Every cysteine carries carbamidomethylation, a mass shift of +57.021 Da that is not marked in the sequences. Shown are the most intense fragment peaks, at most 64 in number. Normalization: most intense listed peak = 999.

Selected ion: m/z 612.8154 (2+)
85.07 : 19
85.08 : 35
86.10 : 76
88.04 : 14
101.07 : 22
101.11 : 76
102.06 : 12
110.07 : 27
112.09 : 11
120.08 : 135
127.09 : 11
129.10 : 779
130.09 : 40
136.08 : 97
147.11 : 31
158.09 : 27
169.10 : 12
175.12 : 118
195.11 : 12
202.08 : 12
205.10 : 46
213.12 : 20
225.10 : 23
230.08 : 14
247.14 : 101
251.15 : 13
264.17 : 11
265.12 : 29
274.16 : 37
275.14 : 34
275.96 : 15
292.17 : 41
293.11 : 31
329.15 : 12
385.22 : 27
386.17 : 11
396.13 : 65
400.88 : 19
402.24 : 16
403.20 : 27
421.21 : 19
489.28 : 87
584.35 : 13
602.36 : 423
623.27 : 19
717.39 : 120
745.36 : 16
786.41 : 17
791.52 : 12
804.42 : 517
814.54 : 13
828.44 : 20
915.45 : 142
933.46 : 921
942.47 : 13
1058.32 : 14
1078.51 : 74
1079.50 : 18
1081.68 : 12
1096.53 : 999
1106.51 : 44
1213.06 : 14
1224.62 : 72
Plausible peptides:
  KYESDLSNLR, 99%
Chemical formula: C52H85N15O19
Calculated mass: 1223.6146 Da
Precursor mass error: +1.3 ppm
Matched intensity: 72%
Precursor neutral mass: 1223.616 Da
Assigned peaks: 175.12 -> y1, 402.24 -> y3, 489.28 -> y4, 602.36 -> y5, 717.39 -> y6, 804.42 -> y7, 933.46 -> y8, 1096.53 -> y9, 292.17 -> b2, 421.21 -> b3, 623.27 -> b5, 158.09 -> y1-NH3, 385.22 -> y3-NH3, 584.35 -> y5-H2O, 786.41 -> y7-H2O, 915.45 -> y8-H2O, 1078.51 -> y9-H2O, 1079.50 -> y9-NH3, 274.16 -> b2-H2O, 275.14 -> b2-NH3, 403.20 -> b3-H2O, 101.11 -> a1, 264.17 -> a2, 1224.62 -> prec, 202.08 -> internal SN, 265.12 -> internal YE-CO, 293.11 -> internal YE, 86.10 -> imm(L/I), 88.04 -> imm(D), 102.06 -> imm(E), 112.09 -> imm(R-NH3), 136.08 -> imm(Y)

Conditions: Source organism: Schistosoma mansoni. Sample conditions: material: esophageal fragment; time: adult, 45 days after mouse infection. The peptides result from digestion with trypsin.